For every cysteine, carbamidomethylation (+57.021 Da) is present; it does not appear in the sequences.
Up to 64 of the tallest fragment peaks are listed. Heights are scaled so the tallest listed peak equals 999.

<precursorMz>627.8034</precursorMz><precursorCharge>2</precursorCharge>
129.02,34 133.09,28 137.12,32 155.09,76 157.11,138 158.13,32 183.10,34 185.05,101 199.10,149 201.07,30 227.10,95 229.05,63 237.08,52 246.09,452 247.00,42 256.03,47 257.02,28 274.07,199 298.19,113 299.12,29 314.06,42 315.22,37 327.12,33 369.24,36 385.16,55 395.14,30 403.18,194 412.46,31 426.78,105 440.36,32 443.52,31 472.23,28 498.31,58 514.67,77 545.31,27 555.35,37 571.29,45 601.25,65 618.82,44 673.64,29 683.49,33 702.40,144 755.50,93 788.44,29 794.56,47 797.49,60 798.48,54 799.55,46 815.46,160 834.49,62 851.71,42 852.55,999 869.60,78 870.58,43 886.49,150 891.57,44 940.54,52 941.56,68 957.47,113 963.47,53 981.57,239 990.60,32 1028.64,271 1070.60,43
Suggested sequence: CLEPEGAAELR[Label:13C(6)15N(4)] - firm
PTMs: a heavy SILAC label on R11
Elemental formula: C45[13C]6H85N11[15N]4O19S
Theoretical neutral mass: 1253.5950 Da
Cleavages seen: 6 of 10
Order not fixed by the main ion series: C1-L2, E5-A7, A8-E9
Peak annotations: 133.09 is a1; 185.05 is y1; 246.09 is a2; 256.03 is b2-18; 274.07 is b2; 298.19 is y2; 385.16 is b3-18; 403.18 is b3; 426.78 is y8^2; 472.23 is a4; 498.31 is y4; 601.25 is a5; 755.50 is y7; 834.49 is y8-18; 852.55 is y8; 957.47 is b9; 963.47 is y9-18; 981.57 is y9; 1070.60 is b10

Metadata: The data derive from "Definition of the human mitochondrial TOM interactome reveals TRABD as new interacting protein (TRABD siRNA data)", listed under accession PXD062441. The biological source of the sample is Homo sapiens. Sample conditions: strain: HEK293 Flp-In T-REx; material: whole cell lysate; medium: SILAC DMEM high glucose with 10% dialyzed FBS; time: 72 h after siRNA transfection; silac mix: TRABD siRNA versus non-targeting siRNA. Enzymatic digestion was performed using trypsin. Instrument: Orbitrap Ascend (fragmentation by HCD). Low-resolution MS/MS; allow 0.5 m/z on fragment masses.